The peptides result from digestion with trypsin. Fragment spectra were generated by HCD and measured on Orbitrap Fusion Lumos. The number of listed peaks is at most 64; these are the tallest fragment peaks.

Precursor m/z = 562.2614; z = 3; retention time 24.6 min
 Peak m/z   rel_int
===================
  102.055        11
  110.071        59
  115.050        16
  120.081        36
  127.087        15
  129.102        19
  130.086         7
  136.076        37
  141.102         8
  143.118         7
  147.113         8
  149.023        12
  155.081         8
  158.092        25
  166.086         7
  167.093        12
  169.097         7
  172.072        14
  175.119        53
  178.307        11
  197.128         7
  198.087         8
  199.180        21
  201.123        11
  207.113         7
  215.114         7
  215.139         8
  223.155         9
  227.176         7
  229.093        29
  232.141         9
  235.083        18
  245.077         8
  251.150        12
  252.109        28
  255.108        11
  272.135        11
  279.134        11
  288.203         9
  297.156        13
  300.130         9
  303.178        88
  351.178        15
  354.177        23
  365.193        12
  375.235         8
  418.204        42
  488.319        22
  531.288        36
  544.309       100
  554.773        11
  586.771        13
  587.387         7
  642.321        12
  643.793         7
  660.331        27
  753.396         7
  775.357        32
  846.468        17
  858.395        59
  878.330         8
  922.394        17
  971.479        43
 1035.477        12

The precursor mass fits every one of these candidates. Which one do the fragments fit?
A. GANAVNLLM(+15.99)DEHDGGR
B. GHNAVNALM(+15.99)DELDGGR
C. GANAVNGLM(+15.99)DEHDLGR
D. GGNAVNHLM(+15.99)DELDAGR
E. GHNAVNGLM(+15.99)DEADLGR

Option D, GGNAVNHLM(+15.99)DELDAGR. b and y ion matches: 2 for A, 2 for B, 2 for C, 14 for D and 7 for E.

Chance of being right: 0.99
Marked peaks: [(303.178, "y3"), (110.071, "immonium H"), (858.395, "y8-CH4SO"), (175.119, "y1"), (971.479, "y9-CH4SO"), (418.204, "y4"), (531.288, "y5"), (775.357, "y7"), (229.093, "b3"), (660.331, "y6"), (158.092, "y1-NH3"), (922.394, "y8"), (115.050, "b2"), (351.178, "int. VNH"), (586.771, "y10²⁺"), (642.321, "y6-H2O"), (1035.477, "y9"), (365.193, "int. NHL"), (554.773, "y10-CH4SO²⁺"), (272.135, "a4"), (102.055, "immonium E"), (300.130, "b4"), (232.141, "y2"), (215.114, "y2-NH3"), (643.793, "y11²⁺")]